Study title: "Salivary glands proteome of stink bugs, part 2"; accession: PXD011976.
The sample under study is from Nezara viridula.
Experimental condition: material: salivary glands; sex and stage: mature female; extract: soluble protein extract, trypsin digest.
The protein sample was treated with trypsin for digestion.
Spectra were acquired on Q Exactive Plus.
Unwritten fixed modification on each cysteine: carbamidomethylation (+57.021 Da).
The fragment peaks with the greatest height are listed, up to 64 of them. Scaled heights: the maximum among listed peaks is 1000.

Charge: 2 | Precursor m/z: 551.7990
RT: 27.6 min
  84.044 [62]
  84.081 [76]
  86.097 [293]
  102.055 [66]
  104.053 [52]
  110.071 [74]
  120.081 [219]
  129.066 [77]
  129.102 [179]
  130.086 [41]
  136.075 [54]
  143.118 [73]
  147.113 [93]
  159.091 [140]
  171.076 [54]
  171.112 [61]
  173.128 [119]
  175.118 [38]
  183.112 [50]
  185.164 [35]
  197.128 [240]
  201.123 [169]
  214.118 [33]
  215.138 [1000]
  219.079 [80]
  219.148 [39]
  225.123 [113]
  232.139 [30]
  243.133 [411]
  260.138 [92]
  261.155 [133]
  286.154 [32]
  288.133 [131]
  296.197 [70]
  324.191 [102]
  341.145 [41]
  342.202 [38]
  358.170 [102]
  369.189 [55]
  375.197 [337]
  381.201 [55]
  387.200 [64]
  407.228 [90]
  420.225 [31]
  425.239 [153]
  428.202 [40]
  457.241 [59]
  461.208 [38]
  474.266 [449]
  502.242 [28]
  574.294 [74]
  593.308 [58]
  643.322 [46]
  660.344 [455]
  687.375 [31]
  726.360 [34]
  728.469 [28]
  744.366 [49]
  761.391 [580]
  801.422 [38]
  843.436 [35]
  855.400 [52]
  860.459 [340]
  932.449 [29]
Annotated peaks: {"147.113": "y1", "261.155": "y2", "375.197": "y3", "474.266": "y4", "660.344": "y5", "761.391": "y6", "381.201": "y6^2+", "860.459": "y7", "243.133": "b2", "342.202": "b3", "129.102": "y1-18", "130.086": "y1-17", "358.170": "y3-17", "457.241": "y4-17", "643.322": "y5-17", "744.366": "y6-17", "843.436": "y7-17", "225.123": "b2-18", "324.191": "b3-18", "425.239": "b4-18", "102.055": "a1", "215.138": "a2", "173.128": "int. VT-28", "183.112": "int. VT-18", "201.123": "int. VT", "214.118": "int. VN", "260.138": "int. TW-28", "286.154": "int. WV", "288.133": "int. TW", "369.189": "int. VTW-18", "387.200": "int. VTW", "84.044": "immonium E-18", "84.081": "immonium K-17", "86.097": "immonium L/I", "159.091": "immonium W"}
Proposed peptide: EIVTWVNNK [very high, 99%]
Modified residues: none | Molecular formula: C50H79N13O15 | Monoisotopic mass: 1101.5819 Da | Intensity explained: 77% | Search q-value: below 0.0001 | Measured neutral mass: 1101.583 Da | Order not shown by the fragments: E1-I2